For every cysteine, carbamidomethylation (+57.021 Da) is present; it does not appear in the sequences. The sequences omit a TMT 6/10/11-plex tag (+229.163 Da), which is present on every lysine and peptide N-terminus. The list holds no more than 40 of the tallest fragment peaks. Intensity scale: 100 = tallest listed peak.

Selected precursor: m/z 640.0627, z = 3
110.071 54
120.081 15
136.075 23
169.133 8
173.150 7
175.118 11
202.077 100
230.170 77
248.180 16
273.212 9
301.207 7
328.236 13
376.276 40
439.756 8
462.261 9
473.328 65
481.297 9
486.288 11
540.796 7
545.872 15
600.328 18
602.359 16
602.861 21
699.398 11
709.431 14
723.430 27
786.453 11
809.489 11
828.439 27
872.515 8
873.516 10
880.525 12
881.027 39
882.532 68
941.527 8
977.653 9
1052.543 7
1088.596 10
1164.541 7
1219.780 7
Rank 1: AGQNVEIFKPK
How sure: 99%
Formula: C80[13C]12H151N18[15N]3O22
Error: +0.3 ppm
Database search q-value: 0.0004
Measured neutral mass: 1917.166 Da
Order taken from the database: G2-Q3
Peak labels: 376.28 y1, 473.33 y2, 977.65 y4, 545.87 y5 2+, 1219.78 y6, 809.49 y10 2+, 301.21 b1, 486.29 b3, 600.33 b4, 699.40 b5, 828.44 b6, 941.53 b7, 1088.60 b8, 723.43 b9 2+, 273.21 a1, 120.08 imm. F, 230.17 intact tag

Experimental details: The sample is from Chryseobacterium sp. P567. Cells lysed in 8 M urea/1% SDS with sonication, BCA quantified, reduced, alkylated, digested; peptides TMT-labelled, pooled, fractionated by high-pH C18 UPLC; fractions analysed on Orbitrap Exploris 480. Recorded for this sample: strain: WX1; material: cells; time: 24 h; medium: doxycycline degradation medium. Digestion: trypsin. The instrument was Orbitrap Exploris 480, and the fragmentation method was HCD.